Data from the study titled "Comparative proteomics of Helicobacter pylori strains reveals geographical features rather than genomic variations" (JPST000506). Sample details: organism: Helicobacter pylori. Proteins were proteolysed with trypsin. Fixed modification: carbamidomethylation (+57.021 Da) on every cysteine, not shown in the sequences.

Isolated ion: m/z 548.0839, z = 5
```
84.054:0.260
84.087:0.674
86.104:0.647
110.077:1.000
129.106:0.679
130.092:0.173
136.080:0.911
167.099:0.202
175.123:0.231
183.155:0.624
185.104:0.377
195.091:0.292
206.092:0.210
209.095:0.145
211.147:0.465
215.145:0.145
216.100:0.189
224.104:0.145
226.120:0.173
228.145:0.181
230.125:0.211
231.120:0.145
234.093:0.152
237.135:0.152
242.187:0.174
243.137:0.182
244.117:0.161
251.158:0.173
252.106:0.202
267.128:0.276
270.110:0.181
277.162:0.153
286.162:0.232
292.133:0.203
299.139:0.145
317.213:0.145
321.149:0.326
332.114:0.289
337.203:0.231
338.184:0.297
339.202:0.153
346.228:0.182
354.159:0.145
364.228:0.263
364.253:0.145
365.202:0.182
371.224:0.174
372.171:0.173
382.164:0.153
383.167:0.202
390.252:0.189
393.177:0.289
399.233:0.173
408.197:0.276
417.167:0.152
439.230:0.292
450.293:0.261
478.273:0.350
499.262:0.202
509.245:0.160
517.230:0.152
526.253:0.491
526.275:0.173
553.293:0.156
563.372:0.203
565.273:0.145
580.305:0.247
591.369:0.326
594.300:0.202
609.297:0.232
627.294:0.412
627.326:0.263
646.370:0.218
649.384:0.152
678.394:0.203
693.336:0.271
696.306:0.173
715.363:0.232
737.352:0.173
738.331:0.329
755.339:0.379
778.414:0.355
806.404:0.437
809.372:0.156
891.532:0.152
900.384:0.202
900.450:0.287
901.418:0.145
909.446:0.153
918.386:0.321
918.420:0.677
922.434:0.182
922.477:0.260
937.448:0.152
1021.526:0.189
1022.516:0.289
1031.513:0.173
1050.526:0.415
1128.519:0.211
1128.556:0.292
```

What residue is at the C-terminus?
Arginine, i.e. R.

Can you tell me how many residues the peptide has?
Length: 26 residues.

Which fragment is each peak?
* 175.123 = y1
* 252.106 = internal HGG
* 321.149 = y2-NH3
* 338.184 = y2
* 346.228 = b3-H2O
* 364.228 = b3
* 393.177 = internal YQT
* 439.230 = y3
* 478.273 = b5
* 509.245 = y4-NH3
* 526.253 = y4
* 563.372 = a6
* 591.369 = b6
* 609.297 = y5-H2O
* 627.294 = y5
* 678.394 = b7
* 737.352 = y6-H2O
* 738.331 = y6-NH3
* 755.339 = y6
* 900.450 = y7-H2O
* 901.418 = y7-NH3
* 918.420 = y7
* 922.477 = b9
* 1021.526 = y19-NH3++
* 1031.513 = y8
* 1128.556 = y9

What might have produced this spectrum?
LIHGGISEDATTGAVSVPIYQTSTYR
Estimated probability: 99%
Other candidates: none found

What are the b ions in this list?
b3, b5, b6, b7 and b9.

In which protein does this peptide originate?
Cystathionine gamma-synthase (metB, Q1M0P5, Helicobacter pylori), residues 7 to 32 (not unique: other genes encoding it, 20).

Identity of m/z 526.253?
m/z 526.253 represents y4, namely the last 4 residues (STYR), charge 1+.

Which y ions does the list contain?
y1, y2, y3, y4, y5, y6, y7, y8 and y9.